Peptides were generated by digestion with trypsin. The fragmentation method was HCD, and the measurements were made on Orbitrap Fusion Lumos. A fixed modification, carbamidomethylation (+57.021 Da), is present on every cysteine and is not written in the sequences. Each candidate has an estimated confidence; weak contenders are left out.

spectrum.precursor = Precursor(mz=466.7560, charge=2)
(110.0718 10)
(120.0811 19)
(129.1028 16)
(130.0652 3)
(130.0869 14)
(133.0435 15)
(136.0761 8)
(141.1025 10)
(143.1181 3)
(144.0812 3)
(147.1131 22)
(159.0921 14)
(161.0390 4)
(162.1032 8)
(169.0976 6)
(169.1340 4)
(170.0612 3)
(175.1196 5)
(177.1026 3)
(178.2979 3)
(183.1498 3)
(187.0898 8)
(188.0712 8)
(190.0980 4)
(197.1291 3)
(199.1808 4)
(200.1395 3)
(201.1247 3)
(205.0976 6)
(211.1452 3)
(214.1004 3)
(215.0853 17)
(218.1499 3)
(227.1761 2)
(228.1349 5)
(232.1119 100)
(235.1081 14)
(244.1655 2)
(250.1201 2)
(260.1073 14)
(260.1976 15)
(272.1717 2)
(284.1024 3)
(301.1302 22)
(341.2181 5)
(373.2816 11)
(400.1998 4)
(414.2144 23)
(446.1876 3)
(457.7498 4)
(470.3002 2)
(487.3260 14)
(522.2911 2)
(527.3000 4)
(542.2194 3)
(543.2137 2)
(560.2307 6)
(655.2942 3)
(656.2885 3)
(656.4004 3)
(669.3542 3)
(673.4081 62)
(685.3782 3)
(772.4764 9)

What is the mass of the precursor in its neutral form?
(m/z − 1.00728) × 2 = 931.497 Da.

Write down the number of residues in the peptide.
Peptide length = 7 residues.

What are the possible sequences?
1. CVWNLLK	99%

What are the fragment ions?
{"147.11": "y(1)", "260.20": "y(2)", "373.28": "y(3)", "487.33": "y(4)", "244.17": "y(4)++", "673.41": "y(5)", "772.48": "y(6)", "260.11": "b(2)", "446.19": "b(3)", "560.23": "b(4)", "129.10": "y(1)-H2O", "130.09": "y(1)-NH3", "470.30": "y(4)-NH3", "542.22": "b(4)-H2O", "656.29": "b(5)-NH3", "133.04": "a(1)", "232.11": "a(2)", "457.75": "parent-H2O++", "199.18": "int LL-CO", "200.14": "int NL-CO", "227.18": "int LL", "228.13": "int NL", "301.13": "int WN", "341.22": "int NLL", "400.20": "int VWN", "414.21": "int WNL", "527.30": "int WNLL", "159.09": "imm. W"}